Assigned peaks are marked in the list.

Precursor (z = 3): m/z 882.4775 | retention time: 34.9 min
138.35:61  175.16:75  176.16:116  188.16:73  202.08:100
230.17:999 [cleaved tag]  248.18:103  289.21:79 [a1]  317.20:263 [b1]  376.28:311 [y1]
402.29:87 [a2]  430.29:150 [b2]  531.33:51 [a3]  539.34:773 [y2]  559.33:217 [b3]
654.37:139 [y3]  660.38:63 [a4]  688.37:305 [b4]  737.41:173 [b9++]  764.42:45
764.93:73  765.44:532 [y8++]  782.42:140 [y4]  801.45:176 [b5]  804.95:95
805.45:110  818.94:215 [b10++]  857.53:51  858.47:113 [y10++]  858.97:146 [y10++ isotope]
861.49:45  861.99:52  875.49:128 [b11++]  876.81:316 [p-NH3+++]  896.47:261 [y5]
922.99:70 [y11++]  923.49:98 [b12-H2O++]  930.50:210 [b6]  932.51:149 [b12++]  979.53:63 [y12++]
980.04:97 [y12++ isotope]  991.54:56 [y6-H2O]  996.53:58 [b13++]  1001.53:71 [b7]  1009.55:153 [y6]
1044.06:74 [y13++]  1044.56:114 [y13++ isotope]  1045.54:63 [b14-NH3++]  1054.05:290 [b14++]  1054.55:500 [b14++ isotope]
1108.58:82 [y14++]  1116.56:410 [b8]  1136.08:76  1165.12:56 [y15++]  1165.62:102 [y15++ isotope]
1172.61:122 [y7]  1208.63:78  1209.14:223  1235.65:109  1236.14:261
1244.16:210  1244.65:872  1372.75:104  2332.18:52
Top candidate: (+229.16)-SIEEIEADK(+229.16)YLNQDYK(+229.16)
Match probability: 0.99
Other candidates: nothing close
Chemical formula: C110[13C]12H192N23[15N]3O38
Monoisotopic mass: 2644.4204 Da
Precursor neutral mass: 2644.411 Da

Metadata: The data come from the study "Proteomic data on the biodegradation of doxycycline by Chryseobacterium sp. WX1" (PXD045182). Sample: Chryseobacterium sp. P567. Sample details: strain: WX1; material: cells; time: 24 h; medium: doxycycline degradation medium. The protein sample was treated with trypsin for digestion. The fragmentation method was HCD, and the measurements were made on Orbitrap Exploris 480.